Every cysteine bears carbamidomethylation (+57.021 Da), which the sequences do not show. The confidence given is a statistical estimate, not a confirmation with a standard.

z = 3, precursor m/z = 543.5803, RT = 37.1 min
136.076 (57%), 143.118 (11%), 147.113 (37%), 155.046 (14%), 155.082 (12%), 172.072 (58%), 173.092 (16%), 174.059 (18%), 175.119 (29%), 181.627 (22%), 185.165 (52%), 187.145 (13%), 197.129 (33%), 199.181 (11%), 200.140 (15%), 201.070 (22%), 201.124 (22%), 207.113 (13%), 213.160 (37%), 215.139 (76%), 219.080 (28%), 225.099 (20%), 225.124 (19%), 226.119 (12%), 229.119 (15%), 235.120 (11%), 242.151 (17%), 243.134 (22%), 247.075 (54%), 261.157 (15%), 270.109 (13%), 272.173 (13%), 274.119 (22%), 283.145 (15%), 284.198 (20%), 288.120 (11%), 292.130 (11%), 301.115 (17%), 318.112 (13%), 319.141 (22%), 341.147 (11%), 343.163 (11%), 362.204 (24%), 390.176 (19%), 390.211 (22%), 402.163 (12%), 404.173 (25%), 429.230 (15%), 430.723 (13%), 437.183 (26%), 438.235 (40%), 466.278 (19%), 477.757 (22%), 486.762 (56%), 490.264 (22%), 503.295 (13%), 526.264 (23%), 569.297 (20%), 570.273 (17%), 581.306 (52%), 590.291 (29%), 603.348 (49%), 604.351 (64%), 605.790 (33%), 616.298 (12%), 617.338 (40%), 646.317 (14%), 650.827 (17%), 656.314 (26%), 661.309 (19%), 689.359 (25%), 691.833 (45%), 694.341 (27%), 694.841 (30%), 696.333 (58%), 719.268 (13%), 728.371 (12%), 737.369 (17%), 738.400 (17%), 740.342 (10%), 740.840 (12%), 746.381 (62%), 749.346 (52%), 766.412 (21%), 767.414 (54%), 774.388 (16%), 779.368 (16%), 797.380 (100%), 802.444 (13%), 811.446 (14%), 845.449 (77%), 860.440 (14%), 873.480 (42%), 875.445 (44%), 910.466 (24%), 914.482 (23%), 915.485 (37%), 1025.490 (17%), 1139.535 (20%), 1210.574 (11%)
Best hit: MDATANDITN[Deamidated]DRYK (high, 99%)
Formula: C66H105N19O27S
Theoretical neutral mass: 1627.7148 Da
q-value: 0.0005
Neutral mass: 1627.719 Da
Fragment assignments:
147.113	y1
466.278	y3
581.306	y4
696.333	y5
797.380	y6
910.466	y7
1025.490	y8
1139.535	y9
570.273	y9++
1210.574	y10
605.790	y10++
656.314	y11++
691.833	y12++
749.346	y13++
247.075	b2
318.112	b3
719.268	b7
779.368	y6-H2O
740.342	y13-H2O++
740.840	y13-NH3++
219.080	a2
270.109	int DAT-H2O
288.120	int DAT
301.115	int AND
343.163	int NDI
402.163	int TAND
136.076	imm(Y)

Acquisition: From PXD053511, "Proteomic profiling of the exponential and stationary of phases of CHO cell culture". Source organism: Cricetulus griseus. Sample details: strain: CHO-K1GS (non-antibody producing); material: cell pellet; medium: CD FortiCHO with 4 mM L-glutamine; treatment: cycloheximide before harvest; dose: 100 µg/ml for 5 min; time: 96 h (exponential phase). Proteolysis was carried out with trypsin. Fragmentation was carried out by HCD, with Orbitrap Eclipse as the instrument.